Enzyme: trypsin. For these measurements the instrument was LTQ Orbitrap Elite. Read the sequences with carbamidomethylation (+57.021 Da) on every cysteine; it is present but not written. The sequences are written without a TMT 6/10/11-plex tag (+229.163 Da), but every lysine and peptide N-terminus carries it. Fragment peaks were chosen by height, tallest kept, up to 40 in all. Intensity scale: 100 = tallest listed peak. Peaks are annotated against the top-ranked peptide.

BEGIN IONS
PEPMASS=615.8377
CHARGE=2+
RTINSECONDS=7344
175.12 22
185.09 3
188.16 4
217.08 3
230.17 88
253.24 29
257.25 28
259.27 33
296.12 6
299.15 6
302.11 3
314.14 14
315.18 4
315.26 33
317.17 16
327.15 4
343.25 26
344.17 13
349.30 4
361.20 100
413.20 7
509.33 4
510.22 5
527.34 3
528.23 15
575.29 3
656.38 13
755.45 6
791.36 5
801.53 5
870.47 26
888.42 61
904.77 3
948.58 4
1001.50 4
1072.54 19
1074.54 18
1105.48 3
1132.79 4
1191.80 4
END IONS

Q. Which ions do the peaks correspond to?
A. 175.12 = y1; 185.09 = PS internal; 217.08 = SE internal; 230.17 = tag ion; 296.12 = PSE-H2O internal; 302.11 = DW internal; 314.14 = PSE internal; 315.26 = a1; 343.25 = b1; 344.17 = y2-NH3; 361.20 = y2; 413.20 = PSEV internal; 509.33 = b3-H2O; 527.34 = b3; 528.23 = PSEVD internal; 575.29 = y4; 656.38 = b4; 755.45 = b5; 791.36 = y6; 870.47 = b6; 888.42 = y7

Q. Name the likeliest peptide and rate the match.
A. IPSEVDWR - 0.99

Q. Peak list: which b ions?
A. b1, b3, b4, b5 and b6.

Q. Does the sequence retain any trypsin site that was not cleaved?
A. Missed cleavages: none.

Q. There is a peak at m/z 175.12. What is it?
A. Ion: y1. m/z: 175.12. Corresponds to the last residue (R), charge 1+.